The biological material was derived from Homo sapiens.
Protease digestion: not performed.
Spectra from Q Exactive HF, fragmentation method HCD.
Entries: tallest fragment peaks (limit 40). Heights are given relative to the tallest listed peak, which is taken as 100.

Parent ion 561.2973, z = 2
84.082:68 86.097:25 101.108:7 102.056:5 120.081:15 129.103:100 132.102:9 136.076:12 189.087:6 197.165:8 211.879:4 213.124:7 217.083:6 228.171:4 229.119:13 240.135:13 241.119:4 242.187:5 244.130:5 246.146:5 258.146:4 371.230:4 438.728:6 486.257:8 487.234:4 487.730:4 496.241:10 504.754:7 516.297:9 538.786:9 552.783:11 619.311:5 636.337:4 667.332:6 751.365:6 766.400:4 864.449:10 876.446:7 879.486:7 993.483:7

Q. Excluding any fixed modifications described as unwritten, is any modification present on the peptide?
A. Modifications to report: none.

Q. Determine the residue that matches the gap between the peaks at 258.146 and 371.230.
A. The peaks are 113.084 apart, matching leucine or isoleucine (L/I) with residue mass 113.084.

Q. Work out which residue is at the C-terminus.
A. Leucine or isoleucine, i.e. L/I.

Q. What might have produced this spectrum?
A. KELDKFDNL
Match confidence: firm, 99%

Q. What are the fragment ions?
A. 132.102 -> y1, 246.146 -> y2, 636.337 -> y5, 751.365 -> y6, 864.449 -> y7, 258.146 -> b2, 371.230 -> b3, 486.257 -> b4, 876.446 -> b7, 438.728 -> b7^2, 229.119 -> y2-NH3, 619.311 -> y5-NH3, 240.135 -> b2-H2O, 241.119 -> b2-NH3, 487.234 -> b8-NH3^2, 101.108 -> a1, 552.783 -> prec-NH3^2, 84.082 -> immonium K-NH3, 86.097 -> immonium L/I, 102.056 -> immonium E, 120.081 -> immonium F